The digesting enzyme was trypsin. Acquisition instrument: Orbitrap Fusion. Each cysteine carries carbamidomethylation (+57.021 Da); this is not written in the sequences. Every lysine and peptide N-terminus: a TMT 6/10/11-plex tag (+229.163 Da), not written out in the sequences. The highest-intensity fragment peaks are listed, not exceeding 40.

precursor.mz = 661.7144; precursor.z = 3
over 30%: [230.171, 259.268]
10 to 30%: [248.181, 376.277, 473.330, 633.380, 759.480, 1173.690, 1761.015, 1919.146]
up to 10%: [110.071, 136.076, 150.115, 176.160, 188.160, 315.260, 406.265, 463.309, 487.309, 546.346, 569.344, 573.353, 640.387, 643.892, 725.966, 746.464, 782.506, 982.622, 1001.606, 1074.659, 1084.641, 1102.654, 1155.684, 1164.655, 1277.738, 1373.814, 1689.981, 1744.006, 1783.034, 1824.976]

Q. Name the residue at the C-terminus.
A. The residue is lysine (K).

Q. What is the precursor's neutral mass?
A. The value is 1982.121 Da, the product of (m/z − 1.00728) and 3.

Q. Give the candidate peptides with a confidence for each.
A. GKDIETALSM[+15.9949]SK
Confidence: 90%
Other possibilities: none found

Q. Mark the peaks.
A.
y1: 376.28
y2: 463.31
b3: 759.48
b5: 1001.61
b6: 1102.65
b7: 1173.69
b8^2+: 643.89
b9: 1373.81
y3-64: 546.35
y4-64: 633.38
y5-64: 746.46
b6-18: 1084.64
b7-18: 1155.68
a6: 1074.66
parent-64^3+: 640.39
tag ion: 230.17